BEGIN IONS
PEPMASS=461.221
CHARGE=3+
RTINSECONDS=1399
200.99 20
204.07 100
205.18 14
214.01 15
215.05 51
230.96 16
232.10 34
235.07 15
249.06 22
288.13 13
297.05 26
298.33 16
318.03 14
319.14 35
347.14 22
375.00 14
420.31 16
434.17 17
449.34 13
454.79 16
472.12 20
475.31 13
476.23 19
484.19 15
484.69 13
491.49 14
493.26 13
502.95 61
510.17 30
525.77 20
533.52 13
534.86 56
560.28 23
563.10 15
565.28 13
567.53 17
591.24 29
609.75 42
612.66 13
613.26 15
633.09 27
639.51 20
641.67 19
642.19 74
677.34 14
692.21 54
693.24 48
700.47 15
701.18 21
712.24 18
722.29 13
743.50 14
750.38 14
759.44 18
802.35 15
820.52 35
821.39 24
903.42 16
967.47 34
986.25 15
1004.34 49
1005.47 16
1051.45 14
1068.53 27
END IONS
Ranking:
#1 VTLTM[+15.9949]KEEDDGK | 0.99
Modifications: oxidation on M5
Chemical formula: C56H96N14O24S
Backbone bonds with an ion: 10 of 11
Neutral mass: 1380.641 Da
Matched peaks: b2 = 200.99; y2 = 204.07; y3 = 319.14; y6^2 = 347.14; y4 = 434.17; y8^2 = 484.19; y9^2 = 534.86; y5 = 563.10; y10^2 = 591.24; y11^2 = 642.19; y6 = 692.21; y7 = 820.52; y7 isotope = 821.39; y8 = 967.47; y9 = 1068.53

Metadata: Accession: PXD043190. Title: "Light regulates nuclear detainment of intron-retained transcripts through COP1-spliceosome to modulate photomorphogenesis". In terms of species, the sample is from Arabidopsis thaliana. Proteins were digested with trypsin. The peptide ions were fragmented by HCD; the mass spectrometer was Orbitrap Fusion. The fragment scans are low resolution (about ±0.5 m/z).